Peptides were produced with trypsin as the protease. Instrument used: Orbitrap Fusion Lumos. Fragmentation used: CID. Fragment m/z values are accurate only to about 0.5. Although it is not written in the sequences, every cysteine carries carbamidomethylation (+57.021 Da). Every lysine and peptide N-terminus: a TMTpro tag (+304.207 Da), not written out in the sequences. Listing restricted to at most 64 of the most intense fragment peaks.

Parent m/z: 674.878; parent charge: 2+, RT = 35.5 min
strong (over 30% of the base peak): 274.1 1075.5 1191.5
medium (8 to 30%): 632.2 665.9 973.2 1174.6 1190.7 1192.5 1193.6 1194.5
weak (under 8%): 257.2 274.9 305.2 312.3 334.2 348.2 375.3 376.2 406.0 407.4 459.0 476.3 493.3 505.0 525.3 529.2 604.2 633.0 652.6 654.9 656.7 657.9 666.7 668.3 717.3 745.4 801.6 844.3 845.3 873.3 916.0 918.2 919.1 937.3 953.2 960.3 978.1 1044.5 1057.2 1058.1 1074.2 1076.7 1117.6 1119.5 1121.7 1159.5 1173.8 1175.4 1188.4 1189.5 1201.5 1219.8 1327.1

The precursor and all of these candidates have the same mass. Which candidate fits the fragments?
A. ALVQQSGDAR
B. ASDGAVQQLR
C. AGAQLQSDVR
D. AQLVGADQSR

AGAQLQSDVR, labeled C. How many b and y ions match? 6 for A, 3 for B, 14 for C and 7 for D.

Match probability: 99%
Assignments:
274.1: y2
717.3: y6
376.2: b1
632.2: b4
745.4: b5
873.3: b6
960.3: b7
1075.5: b8
1174.6: b9
257.2: y2-17
348.2: a1
665.9: prec-18^2
1175.4: b9 M+1